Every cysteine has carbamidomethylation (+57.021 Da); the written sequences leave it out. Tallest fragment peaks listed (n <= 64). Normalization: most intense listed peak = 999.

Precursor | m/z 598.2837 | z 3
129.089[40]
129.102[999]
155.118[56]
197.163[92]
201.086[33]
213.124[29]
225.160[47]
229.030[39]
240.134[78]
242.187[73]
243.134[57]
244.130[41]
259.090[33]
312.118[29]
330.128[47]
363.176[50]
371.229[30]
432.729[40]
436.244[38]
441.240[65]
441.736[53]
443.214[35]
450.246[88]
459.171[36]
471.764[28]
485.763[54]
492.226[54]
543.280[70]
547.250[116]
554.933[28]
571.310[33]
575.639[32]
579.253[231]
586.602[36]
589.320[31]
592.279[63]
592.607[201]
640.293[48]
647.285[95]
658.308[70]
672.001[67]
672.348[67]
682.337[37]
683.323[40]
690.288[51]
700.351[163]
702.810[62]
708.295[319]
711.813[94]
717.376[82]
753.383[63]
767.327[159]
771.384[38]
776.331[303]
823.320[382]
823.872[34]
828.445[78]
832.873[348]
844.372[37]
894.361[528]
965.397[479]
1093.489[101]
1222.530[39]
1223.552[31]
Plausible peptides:
  KLEEAEKAADESERGM 99%
Mass error: -0.9 ppm
Intensity explained: 70%
Bonds covered: 13 of 15
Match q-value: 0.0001
Observed mass: 1791.829 Da
Residues the ladder does not order: R14-M16
Fragment annotation:
y3	363.176
y4	492.226
y5	579.253
y6	708.295
y7	823.320
y8	894.361
y9	965.397
y10	1093.489
y10++	547.250
y11	1222.530
y12++	647.285
y13++	711.813
y14++	776.331
y15++	832.873
b2	242.187
b3	371.229
b5	571.310
b6	700.351
b7	828.445
b8++	450.246
b9++	485.763
b10++	543.280
y6-H2O	690.288
y13-H2O++	702.810
y14-H2O++	767.327
y15-H2O++	823.872
b2-NH3	225.160
b6-H2O	682.337
b6-NH3	683.323
b8-H2O++	441.240
b8-NH3++	441.736
precursor-H2O+++	592.279
precursor-NH3+++	592.607
internal-EA	201.086
internal-LE	243.134
internal-EE	259.090
internal-EEA-H2O	312.118
internal-EEA	330.128
internal-LEEA	443.214
internal-EEAE	459.171

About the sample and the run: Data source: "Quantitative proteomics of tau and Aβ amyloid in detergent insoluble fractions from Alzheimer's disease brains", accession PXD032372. Biological source: Homo sapiens. Experimental condition: material: frontal cortex; clinical group: Alzheimer's disease. Proteins were digested with Lys-N. The instrument was Orbitrap Eclipse, and the fragmentation method was HCD.